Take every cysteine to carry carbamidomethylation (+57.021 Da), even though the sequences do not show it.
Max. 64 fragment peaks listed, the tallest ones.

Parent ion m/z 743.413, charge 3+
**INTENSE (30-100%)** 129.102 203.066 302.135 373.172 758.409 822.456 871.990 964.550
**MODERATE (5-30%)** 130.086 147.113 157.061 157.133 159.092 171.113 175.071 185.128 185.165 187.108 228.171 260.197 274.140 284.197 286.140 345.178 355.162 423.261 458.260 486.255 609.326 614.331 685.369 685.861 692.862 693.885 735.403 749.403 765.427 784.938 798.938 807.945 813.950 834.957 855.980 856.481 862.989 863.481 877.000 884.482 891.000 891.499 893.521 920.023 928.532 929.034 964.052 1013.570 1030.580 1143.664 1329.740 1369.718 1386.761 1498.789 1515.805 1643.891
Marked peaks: 147.113 (y1), 260.197 (y2), 423.261 (y3), 609.326 (y5), 765.427 (y6), 893.521 (y7), 1030.580 (y8), 1143.664 (y9), 1329.740 (y10), 1386.761 (y11), 693.885 (y11^2), 1515.805 (y12), 758.409 (y12^2), 1643.891 (y13), 822.456 (y13^2), 871.990 (y14^2), 928.532 (y15^2), 964.052 (y16^2), 203.066 (b2), 302.135 (b3), 373.172 (b4), 486.255 (b5), 129.102 (y1-H2O), 130.086 (y1-NH3), 685.369 (y11-NH3^2), 1498.789 (y12-NH3), 749.403 (y12-H2O^2), 813.950 (y13-NH3^2), 862.989 (y14-H2O^2), 863.481 (y14-NH3^2), 920.023 (y15-NH3^2), 355.162 (b4-H2O), 175.071 (a2), 274.140 (a3), 345.178 (a4), 458.260 (a5), 157.133 (internal-AI-CO), 171.113 (internal-VA), 185.128 (internal-AI), 228.171 (internal-VK), 284.197 (internal-VAI), 286.140 (internal-DVA), 159.092 (immonium W), 929.034 (y15^2 isotope), 964.550 (y16^2 isotope)
Candidate sequences:
1. SDVAIVKEGWLHKRGEYIK (near certain, 99%)
Modifications: none
Bonds covered: 16 of 18
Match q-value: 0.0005
Protein match: RAC-alpha serine/threonine-protein kinase (AKT1, P31749)
Position in protein: 2-20
Organism: Homo sapiens
Observed mass: 2227.217 Da
Stretches of unproven order: S1-D2, G15-E16

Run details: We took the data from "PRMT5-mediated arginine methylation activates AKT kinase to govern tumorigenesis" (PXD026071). The biological material was derived from Homo sapiens. Recorded for this sample: strain: HEK293T; material: cells; genotype: HA-AKT1 overexpression; time: 48 h post transfection; extract: HA immunoprecipitation, AKT1 gel band. Peptides were generated by digestion with trypsin. The spectra come from Orbitrap Fusion Lumos, and fragmentation was by HCD.